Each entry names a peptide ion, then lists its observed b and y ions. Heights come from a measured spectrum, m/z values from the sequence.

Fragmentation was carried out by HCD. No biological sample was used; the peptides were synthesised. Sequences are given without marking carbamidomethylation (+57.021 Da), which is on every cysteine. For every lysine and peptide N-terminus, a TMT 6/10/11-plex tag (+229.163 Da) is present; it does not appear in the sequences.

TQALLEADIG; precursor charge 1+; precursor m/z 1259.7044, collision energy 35
331.218	26	b1
459.276	64	b2
530.314	100	b3
643.398	95	b4
756.482	50	b5
885.524	40	b6
956.561	9	b7
1071.588	31	b8

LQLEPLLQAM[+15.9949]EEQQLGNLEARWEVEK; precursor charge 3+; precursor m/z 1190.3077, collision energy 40
343.254	51	b1
376.276	27	y1
471.313	85	b2
505.318	13	y2
538.309	1	y6++
573.827	13	y7++
584.397	42	b3
604.387	13	y3
638.348	1	y8++
694.890	2	y9++
713.440	100	b4
733.429	7	y4
751.912	1	y10++
780.423	4	y11++
810.492	13	b5
836.965	3	y12++
900.994	2	y13++
919.509	13	y5
923.576	33	b6
965.023	7	y14++
1029.545	5	y15++
1036.660	21	b7
1075.610	3	y6
1094.066	4	y16++
1146.647	12	y7
1164.719	11	b8
1275.689	5	y8
1388.774	5	y9
1502.816	2	y10
1559.838	8	y11
1672.922	4	y12
1800.981	2	y13

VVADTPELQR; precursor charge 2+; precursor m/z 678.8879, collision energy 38
175.119	45	y1
303.178	5	y2
329.239	71	b1
416.262	33	y3
428.307	33	b2
499.344	14	b3
614.371	100	b4
642.357	21	y5
715.419	48	b5
743.405	100	y6
858.432	10	y7
929.469	24	y8
941.514	33	b7
1028.537	40	y9
1054.598	10	b8
1182.657	7	b9

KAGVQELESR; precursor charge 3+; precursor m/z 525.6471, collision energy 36
175.119	52	y1
262.151	82	y2
294.218	10	b1++
329.736	6	b2++
358.247	18	b3++
391.194	4	y3
407.781	19	b4++
471.810	30	b5++
504.278	26	y4
536.332	100	b6++
592.874	40	b7++
633.320	11	y5
657.395	73	b8++
700.911	16	b9++
761.379	12	y6
860.447	5	y7
917.469	11	y8
988.506	15	y9

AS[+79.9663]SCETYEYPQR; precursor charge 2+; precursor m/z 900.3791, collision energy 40
175.119	80	y1
301.207	52	b1
303.178	6	y2
400.230	68	y3
468.206	3	b2
563.294	100	y4
855.400	15	y6
956.447	26	y7
1085.490	6	y8
1245.521	9	y9
1332.552	15	y10

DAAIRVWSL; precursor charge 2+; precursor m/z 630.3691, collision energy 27
132.102	5	y1
219.134	42	y2
345.197	100	b1
378.732	80	b5++
405.213	18	y3
416.234	21	b2
428.266	31	b6++
487.271	33	b3
521.306	43	b7++
564.822	73	b8++
600.355	20	b4
660.383	9	y5
756.457	5	b5
844.504	14	y7
915.541	40	y8

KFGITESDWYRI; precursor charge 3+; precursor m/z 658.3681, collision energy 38
132.102	2	y1
288.203	3	y2
294.218	10	b1++
367.752	7	b2++
396.263	22	b3++
451.266	2	y3
452.805	14	b4++
503.328	10	b5++
567.850	13	b6++
587.428	4	b1
611.366	5	b7++
637.346	41	y4
668.879	100	b8++
734.497	1	b2
752.373	2	y5
761.919	9	b9++
791.518	2	b3
839.405	7	y6
843.451	4	b10++
904.602	2	b4
968.447	4	y7
1069.495	7	y8
1239.600	3	y10
1336.751	2	b8
1386.669	4	y11

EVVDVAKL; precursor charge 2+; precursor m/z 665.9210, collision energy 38
359.213	97	b1
458.281	59	b2
489.360	30	y2
557.350	30	b3
560.397	37	y3
600.374	47	b7++
659.465	54	y4
672.377	100	b4
771.445	30	b5
774.492	28	y5
842.482	20	b6
873.561	21	y6
972.629	16	y7

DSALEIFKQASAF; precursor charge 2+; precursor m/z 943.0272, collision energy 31
166.086	4	y1
345.197	52	b1
432.229	24	b2
503.266	42	b3
616.350	40	b4
681.905	53	b8++
745.393	65	b5
745.935	97	b9++
781.453	100	b10++
824.969	95	b11++
858.477	41	b6
860.488	75	b12++
880.509	28	y6
1005.545	20	b7
1027.577	31	y7
1140.661	18	y8
1269.704	16	y9
1382.788	7	y10
1540.857	9	y12

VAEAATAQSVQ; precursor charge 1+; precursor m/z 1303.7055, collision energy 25
147.076	2	y1
246.145	1	y2
329.239	17	b1
333.177	1	y3
400.276	15	b2
461.235	5	y4
529.318	38	b3
532.273	3	y5
600.355	44	b4
633.320	3	y6
671.393	71	b5
704.357	2	y7
772.440	73	b6
775.394	3	y8
843.477	80	b7
904.437	2	y9
971.536	100	b8
975.474	6	y10
1058.568	73	b9
1157.636	79	b10

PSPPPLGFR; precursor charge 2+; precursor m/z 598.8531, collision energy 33
175.119	72	y1
327.223	3	b1
379.209	6	y3
392.229	4	y7++
414.255	100	b2
492.293	3	y4
511.308	9	b3
589.346	37	y5
686.398	15	y6
783.451	74	y7
818.497	29	b6
870.483	18	y8
875.519	28	b7
1022.587	24	b8

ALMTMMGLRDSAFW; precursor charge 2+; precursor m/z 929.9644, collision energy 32
205.097	19	y1
301.207	100	b1
352.166	40	y2
414.291	85	b2
545.332	52	b3
617.837	18	b9++
646.380	40	b4
675.351	80	b10++
718.867	17	b11++
754.385	43	b12++
777.420	42	b5
781.363	8	y6
827.919	85	b13++
894.447	4	y7
908.461	49	b6
951.468	29	y8
965.482	23	b7
1078.566	18	b8
1082.509	17	y9
1213.549	16	y10
1314.597	32	y11
1445.637	26	y12
1558.721	22	y13